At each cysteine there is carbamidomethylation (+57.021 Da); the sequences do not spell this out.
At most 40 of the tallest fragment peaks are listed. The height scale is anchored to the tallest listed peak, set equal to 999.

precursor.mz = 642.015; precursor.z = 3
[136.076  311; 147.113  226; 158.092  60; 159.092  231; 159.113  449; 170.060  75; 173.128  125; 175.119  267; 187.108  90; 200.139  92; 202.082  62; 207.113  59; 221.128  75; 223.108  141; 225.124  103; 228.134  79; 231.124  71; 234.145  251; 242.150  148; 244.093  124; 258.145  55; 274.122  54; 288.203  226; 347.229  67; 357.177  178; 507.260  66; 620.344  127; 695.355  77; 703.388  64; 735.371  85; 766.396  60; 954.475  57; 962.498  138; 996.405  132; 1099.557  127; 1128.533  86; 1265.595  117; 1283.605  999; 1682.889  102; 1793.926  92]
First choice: IQDLINKHNIDLCISK (confident, 99%)
PTMs: only the fixed ones
Formula: C83H142N24O26S
Matched intensity: 29%
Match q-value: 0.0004
Taxon: Plasmodium falciparum
Labelled peaks: [(147.113, "y1"), (234.145, "y2"), (347.229, "y3"), (507.260, "y4"), (620.344, "y5"), (735.371, "y6"), (962.498, "y8"), (1099.557, "y9"), (1682.889, "y14"), (242.150, "b2"), (357.177, "b3"), (1793.926, "y15-NH3"), (225.124, "b2-NH3")]

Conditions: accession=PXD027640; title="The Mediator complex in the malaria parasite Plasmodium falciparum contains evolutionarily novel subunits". Sample from Plasmodium falciparum 3D7. Protease: trypsin. Acquisition instrument: Q Exactive.